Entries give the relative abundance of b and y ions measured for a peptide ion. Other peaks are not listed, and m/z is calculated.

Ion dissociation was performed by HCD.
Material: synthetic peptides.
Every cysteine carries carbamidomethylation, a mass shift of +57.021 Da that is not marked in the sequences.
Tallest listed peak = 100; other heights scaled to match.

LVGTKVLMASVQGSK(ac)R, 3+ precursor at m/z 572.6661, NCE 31
175.119	10	y1
213.160	16	b2
270.181	1	b3
309.172	6	y5^2+
345.224	1	y2
358.706	5	y6^2+
371.229	2	b4
432.257	10	y3
489.278	85	y4
499.324	6	b5
500.797	1	b10^2+
598.392	6	b6
617.337	100	y5
673.385	2	y12^2+
711.476	9	b7
716.405	16	y6
752.419	11	y14^2+
801.953	4	y15^2+
803.437	18	y7
842.517	9	b8
874.474	13	y8
913.554	11	b9
1000.586	18	b10
1005.515	8	y9
1099.654	4	b11
1118.599	9	y10
1217.667	4	y11

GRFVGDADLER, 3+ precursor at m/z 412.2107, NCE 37
175.119	66	y1
209.126	2	y3^2+
214.130	40	b2
304.162	55	y2
361.198	32	b3
417.246	93	y3
460.267	18	b4
517.288	28	b5
532.273	73	y4
603.310	23	y5
632.315	100	b6
703.352	5	b7
718.337	5	y6
775.358	5	y7
818.379	11	b8

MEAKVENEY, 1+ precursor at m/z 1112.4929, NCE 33
261.090	47	b2
332.127	57	b3
460.222	39	b4
559.291	100	b5
688.333	51	b6
781.373	21	y6
802.376	13	b7
852.410	18	y7
931.419	27	b8

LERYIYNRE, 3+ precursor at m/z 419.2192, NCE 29
243.134	2	b2
281.653	2	b4^2+
291.138	3	y4^2+
304.162	2	y2
399.235	7	b3
418.204	23	y3
507.262	31	y7^2+
562.298	16	b4
571.783	100	y8^2+
581.268	48	y4
675.382	9	b5
694.352	3	y5
857.415	2	y6

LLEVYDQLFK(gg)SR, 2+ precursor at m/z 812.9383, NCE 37
175.119	17	y1
227.175	85	b2
262.151	20	y2
356.218	53	b3
455.286	5	b4
504.289	23	y3
651.357	49	y4
733.377	1	b6
764.441	35	y5
892.500	65	y6
1007.527	64	y7
1170.590	100	y8
1269.659	40	y9
1398.701	28	y10
1511.785	2	y11

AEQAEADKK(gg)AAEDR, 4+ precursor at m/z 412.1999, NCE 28
175.119	20	y1
201.087	93	b2
281.135	3	y5^2+
290.146	24	y2
311.170	4	y7^3+
329.146	18	b3
373.191	7	y9^3+
400.183	15	b4
419.188	19	y3
439.885	8	y11^3+
466.251	88	y7^2+
482.571	3	y12^3+
490.226	37	y4
491.227	7	b13^3+
523.765	50	y8^2+
559.283	100	y9^2+
561.263	54	y5
623.805	43	y10^2+
659.323	48	y11^2+

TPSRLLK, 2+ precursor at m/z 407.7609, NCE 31
147.113	33	y1
199.108	5	b2
260.197	5	y2
278.166	4	b5^2+
308.711	2	y5^2+
334.708	2	b6^2+
357.237	100	y6^2+
442.241	6	b4
529.382	4	y4
555.325	9	b5
616.414	37	y5
668.409	14	b6
713.467	31	y6

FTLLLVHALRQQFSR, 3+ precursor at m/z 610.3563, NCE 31
175.119	9	y1
249.123	22	b2
362.207	9	b3
409.219	2	y3
411.222	2	y6^2+
467.764	4	y7^2+
475.292	7	b4
503.283	12	y8^2+
571.812	41	y9^2+
588.376	2	b5
621.347	62	y10^2+
665.337	3	y5
677.889	97	y11^2+
734.431	85	y12^2+
790.973	100	y13^2+
841.497	31	y14^2+

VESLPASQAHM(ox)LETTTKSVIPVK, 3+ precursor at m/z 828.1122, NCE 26
147.113	3	y1
229.118	21	b2
316.150	24	b3
343.234	12	y3
429.234	7	b4
456.318	2	y4
806.388	2	b15^2+
835.961	3	y15^2+
943.506	5	y17^2+
979.025	3	y18^2+
1027.551	100	y19^2+
1070.551	2	b20^2+
1084.093	2	y20^2+
1127.609	26	y21^2+
1168.612	2	b22^2+
1192.130	3	y22^2+
1712.816	2	b16